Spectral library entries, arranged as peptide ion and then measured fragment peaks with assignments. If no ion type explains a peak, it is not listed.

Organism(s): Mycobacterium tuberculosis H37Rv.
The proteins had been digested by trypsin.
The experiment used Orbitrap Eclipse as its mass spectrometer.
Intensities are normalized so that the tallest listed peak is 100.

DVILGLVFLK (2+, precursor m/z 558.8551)
120.081 [22.1] (immonium F)
129.101 [7.9] (y1-H2O)
147.113 [13.0] (y1)
187.108 [100.0] (a2)
215.103 [63.1] (b2)
328.188 [36.9] (b3)
407.269 [20.6] (y3)
506.333 [13.6] (y4)
676.441 [85.8] (y6)
789.524 [62.3] (y7)
902.604 [42.8] (y8)
Match probability: 99%

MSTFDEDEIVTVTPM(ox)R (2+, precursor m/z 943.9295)
120.081 [23.0] (immonium F)
175.119 [24.4] (y1)
201.070 [12.2] (b2-H2O)
219.080 [10.5] (b2)
302.118 [52.2] (b3-H2O)
355.210 [30.7] (y3-CH4SO)
364.151 [22.5] (int. TFD)
419.209 [58.2] (y3)
451.184 [15.2] (int. STFD)
456.259 [57.7] (y4-CH4SO)
520.258 [91.5] (y4)
555.328 [21.4] (y5-CH4SO)
582.224 [10.2] (b5)
619.326 [19.1] (y5)
656.377 [100.0] (y6-CH4SO)
720.375 [81.8] (y6)
755.445 [94.6] (y7-CH4SO)
819.444 [75.3] (y7)
868.531 [43.1] (y8-CH4SO)
932.530 [32.8] (y8)
955.349 [20.0] (b8)
997.574 [34.9] (y9-CH4SO)
1061.577 [22.6] (y9)
1112.601 [45.2] (y10-CH4SO)
1176.599 [35.3] (y10)
1241.645 [32.7] (y11-CH4SO)
1305.644 [18.4] (y11)
1356.670 [43.2] (y12-CH4SO)
1420.667 [18.8] (y12)
Match probability: 99%